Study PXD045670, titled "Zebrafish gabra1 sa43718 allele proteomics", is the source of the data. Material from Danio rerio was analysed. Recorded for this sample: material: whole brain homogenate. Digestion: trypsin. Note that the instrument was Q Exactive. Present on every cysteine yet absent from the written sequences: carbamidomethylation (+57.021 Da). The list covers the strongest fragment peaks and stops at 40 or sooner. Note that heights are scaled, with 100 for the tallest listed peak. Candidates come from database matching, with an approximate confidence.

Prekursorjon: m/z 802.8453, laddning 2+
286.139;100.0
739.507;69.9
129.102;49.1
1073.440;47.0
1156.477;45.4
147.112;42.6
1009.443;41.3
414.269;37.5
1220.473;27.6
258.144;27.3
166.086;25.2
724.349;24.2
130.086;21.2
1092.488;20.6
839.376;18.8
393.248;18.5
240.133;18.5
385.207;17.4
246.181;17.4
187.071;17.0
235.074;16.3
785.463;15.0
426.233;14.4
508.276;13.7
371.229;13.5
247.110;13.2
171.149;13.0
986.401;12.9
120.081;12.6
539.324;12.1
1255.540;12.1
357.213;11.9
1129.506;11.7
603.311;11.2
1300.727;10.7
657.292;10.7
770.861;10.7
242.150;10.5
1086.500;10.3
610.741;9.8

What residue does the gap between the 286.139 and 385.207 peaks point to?
The interval measures 99.068 and matches valine (V), residue mass 99.068.

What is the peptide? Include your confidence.
ADVVM(+15.99)SM(+15.99)DSEDFVK, near certain, 99%

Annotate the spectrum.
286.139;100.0 [b3]
739.507;69.9 [none]
129.102;49.1 [y1-18]
1073.440;47.0 [y9]
1156.477;45.4 [y10-64]
147.112;42.6 [y1]
1009.443;41.3 [y9-64]
414.269;37.5 [none]
1220.473;27.6 [y10]
258.144;27.3 [a3]
166.086;25.2 [none]
724.349;24.2 [y6]
130.086;21.2 [y1-17]
1092.488;20.6 [none]
839.376;18.8 [y7]
393.248;18.5 [y3]
240.133;18.5 [none]
385.207;17.4 [b4]
246.181;17.4 [y2]
187.071;17.0 [b2]
235.074;16.3 [internal M(+15.99)S]
785.463;15.0 [none]
426.233;14.4 [none]
508.276;13.7 [y4]
371.229;13.5 [none]
247.110;13.2 [internal VM(+15.99)]
171.149;13.0 [none]
986.401;12.9 [y8]
120.081;12.6 [imm F]
539.324;12.1 [none]
1255.540;12.1 [y11-64]
357.213;11.9 [a4]
1129.506;11.7 [none]
603.311;11.2 [none]
1300.727;10.7 [none]
657.292;10.7 [none]
770.861;10.7 [none]
242.150;10.5 [none]
1086.500;10.3 [none]
610.741;9.8 [y10^2+]